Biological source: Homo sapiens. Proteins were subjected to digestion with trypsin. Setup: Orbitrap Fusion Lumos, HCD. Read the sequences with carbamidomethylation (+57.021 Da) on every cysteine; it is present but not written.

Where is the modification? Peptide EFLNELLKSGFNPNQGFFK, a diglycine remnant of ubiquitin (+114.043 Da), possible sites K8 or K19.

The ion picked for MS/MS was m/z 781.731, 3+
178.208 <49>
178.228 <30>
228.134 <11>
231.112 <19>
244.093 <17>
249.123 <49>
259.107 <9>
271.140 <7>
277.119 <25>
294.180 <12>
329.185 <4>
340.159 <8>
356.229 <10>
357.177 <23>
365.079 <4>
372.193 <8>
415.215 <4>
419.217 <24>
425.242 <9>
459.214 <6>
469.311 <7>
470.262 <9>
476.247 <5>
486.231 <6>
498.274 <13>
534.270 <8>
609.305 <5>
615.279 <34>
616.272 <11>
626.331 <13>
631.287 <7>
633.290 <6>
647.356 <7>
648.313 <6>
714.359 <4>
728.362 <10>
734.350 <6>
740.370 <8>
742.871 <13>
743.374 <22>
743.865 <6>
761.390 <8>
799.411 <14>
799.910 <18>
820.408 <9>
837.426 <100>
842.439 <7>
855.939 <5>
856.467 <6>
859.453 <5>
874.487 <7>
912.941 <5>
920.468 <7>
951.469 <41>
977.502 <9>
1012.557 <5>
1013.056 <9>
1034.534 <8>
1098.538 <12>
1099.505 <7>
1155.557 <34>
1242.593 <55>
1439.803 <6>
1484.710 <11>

It is on K8, making the peptide EFLNELLK(gg)SGFNPNQGFFK. y7 at 837.426, y10 at 1155.557 and y11 at 1242.593 can be explained by K8 but not by K19.

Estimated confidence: very high
Assignments:
| m/z | ion |
|---|---|
| 294.180 | y2 |
| 498.274 | y4 |
| 626.331 | y5 |
| 740.370 | y6 |
| 837.426 | y7 |
| 419.217 | y7^2+ |
| 951.469 | y8 |
| 1098.538 | y9 |
| 1155.557 | y10 |
| 1242.593 | y11 |
| 1484.710 | y12 |
| 742.871 | y12^2+ |
| 799.411 | y13^2+ |
| 855.939 | y14^2+ |
| 920.468 | y15^2+ |
| 977.502 | y16^2+ |
| 277.119 | b2 |
| 633.290 | b5 |
| 859.453 | b7 |
| 609.305 | y5-17 |
| 820.408 | y7-17 |
| 734.350 | y12-17^2+ |
| 259.107 | b2-18 |
| 372.193 | b3-18 |
| 486.231 | b4-18 |
| 615.279 | b5-18 |
| 728.362 | b6-18 |
| 842.439 | b7-17 |
| 249.123 | a2 |
| 228.134 | internal-LN |
| 244.093 | internal-NE |
| 356.229 | internal-LK(gg) |
| 357.177 | internal-LNE |
| 469.311 | internal-LLK(gg) |
| 470.262 | internal-LNEL |
| 534.270 | internal-K(gg)SGF |
| 743.374 | y12^2+ M+1 |
| 799.910 | y13^2+ M+1 |